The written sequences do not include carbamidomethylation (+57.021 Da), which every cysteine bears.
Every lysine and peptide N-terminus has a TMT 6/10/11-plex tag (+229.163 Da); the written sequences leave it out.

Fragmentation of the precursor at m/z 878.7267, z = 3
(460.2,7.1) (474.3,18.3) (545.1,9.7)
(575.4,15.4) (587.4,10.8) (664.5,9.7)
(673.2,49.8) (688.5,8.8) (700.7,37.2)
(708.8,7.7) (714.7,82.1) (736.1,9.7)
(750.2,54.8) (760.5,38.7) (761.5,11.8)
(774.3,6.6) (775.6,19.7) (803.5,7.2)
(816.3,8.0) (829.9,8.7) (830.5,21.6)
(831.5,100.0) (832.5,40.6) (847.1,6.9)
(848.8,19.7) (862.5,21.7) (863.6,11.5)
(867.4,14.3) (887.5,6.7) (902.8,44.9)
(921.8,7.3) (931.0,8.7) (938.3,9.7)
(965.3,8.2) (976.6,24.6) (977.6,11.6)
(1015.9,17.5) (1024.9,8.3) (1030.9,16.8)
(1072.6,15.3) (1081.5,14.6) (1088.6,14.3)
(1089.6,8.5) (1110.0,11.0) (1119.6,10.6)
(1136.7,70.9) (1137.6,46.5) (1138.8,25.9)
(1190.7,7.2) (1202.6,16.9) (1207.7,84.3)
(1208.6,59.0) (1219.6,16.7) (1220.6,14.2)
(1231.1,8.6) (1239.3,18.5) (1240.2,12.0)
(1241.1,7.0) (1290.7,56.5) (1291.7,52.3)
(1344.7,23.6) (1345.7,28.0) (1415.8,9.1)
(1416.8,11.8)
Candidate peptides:
#1 ESEGQAPCMAHACNSSTLGGQGR (0.99)
Modifications: only the fixed ones | Calculated monoisotopic mass: 2633.1584 Da | Precursor mass error: -0.0 ppm | Explained intensity: 75% | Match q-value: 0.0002 | Source protein: Transcription termination factor 1 (TTF1, Q15361) | Location: 880-902 | Residues the ladder does not order: E1-E3, G4-Q5, P7-C8, G19-R23
Fragment ions:
  474.3 y5+
  575.4 b3+
  587.4 y6+
  673.2 y13++
  688.5 y7+
  708.8 y14++
  714.7 b11++
  750.2 b12++
  760.5 b5+
  761.5 b5+ isotope
  774.3 y15++
  775.6 y8+
  803.5 a6+
  829.9 b13++
  831.5 b6+
  832.5 b6+ isotope
  862.5 y9+
  863.6 y9+ isotope
  902.8 y17++
  938.3 y18++
  976.6 y10+
  977.6 y10+ isotope
  1030.9 y20++
  1088.6 b8+
  1089.6 b8+ isotope
  1119.6 y11-NH3+
  1136.7 y11+
  1137.6 y11+ isotope
  1190.7 y12-NH3+
  1207.7 y12+
  1208.6 y12+ isotope
  1219.6 b9+
  1220.6 b9+ isotope
  1290.7 b10+
  1291.7 b10+ isotope
  1344.7 y13+
  1415.8 y14+

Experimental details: Sample origin: Homo sapiens. The sample: run type: fraction series; strain: Jurkat; material: cells; health: T-cell acute lymphoblastic leukemia cell line; time: 4 hours; tmt channels: vehicle (DMSO) x3, ALV1 1 µM, ALV2 1 µM; fraction: 18. The proteins underwent trypsin digestion. Peptides were fragmented with CID and the spectra were recorded on Orbitrap Fusion Lumos. Fragment masses are of low resolution, good to about 0.5 m/z.